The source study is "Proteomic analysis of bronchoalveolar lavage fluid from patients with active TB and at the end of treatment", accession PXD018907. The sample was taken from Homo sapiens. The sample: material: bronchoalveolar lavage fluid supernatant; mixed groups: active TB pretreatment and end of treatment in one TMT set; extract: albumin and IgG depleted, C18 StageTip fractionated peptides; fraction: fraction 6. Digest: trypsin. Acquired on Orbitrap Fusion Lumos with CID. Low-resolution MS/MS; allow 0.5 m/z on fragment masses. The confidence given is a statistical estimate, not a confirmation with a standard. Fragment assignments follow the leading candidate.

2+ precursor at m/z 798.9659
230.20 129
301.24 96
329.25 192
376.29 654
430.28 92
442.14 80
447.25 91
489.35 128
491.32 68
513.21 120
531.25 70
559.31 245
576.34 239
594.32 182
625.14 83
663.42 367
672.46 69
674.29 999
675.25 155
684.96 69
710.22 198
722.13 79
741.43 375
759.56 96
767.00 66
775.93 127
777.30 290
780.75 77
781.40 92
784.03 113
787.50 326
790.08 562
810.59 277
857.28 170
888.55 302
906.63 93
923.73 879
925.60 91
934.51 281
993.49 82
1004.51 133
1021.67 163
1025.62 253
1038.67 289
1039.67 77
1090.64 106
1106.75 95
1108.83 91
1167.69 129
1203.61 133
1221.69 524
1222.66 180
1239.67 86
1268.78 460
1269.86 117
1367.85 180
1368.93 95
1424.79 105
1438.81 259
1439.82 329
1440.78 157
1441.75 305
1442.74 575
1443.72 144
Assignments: 376.29 -> y1 +K(+229.16), 489.35 -> y2 +L, 576.34 -> y3 +S, 663.42 -> y4 +S, 810.59 -> y5 +F, 923.73 -> y6 +L, 1038.67 -> y7 +D, 1167.69 -> y8 +E, 1268.78 -> y9 +T, 329.25 -> b1 +(+229.16)-V, 430.28 -> b2 +T, 559.31 -> b3 +E, 674.29 -> b4 +D, 787.50 -> b5 +L, 934.51 -> b6 +F, 1221.69 -> b9 +SSL, 1090.64 -> b8-H2O, 1203.61 -> b9-H2O, 301.24 -> a1, 531.25 -> a3, 1021.67 -> b7 or y7-NH3, 790.08 -> precursor-H2O++, 675.25 -> b4 isotope, 1039.67 -> y7 isotope, 1222.66 -> b9 isotope, 1269.86 -> y9 isotope
Candidate peptides:
  (+229.16)-VTEDLFSSLK(+229.16): very strong, 99%
Modified residues: a TMT 6/10/11-plex tag on the N-terminus and a TMT 6/10/11-plex tag on K10
Theoretical neutral mass: 1595.9176 Da
Precursor error: -0.2 ppm
Matched intensity: 57%
Bonds covered: 9 of 9
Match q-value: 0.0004
Precursor neutral mass: 1595.917 Da
Residues whose order the peaks leave open: none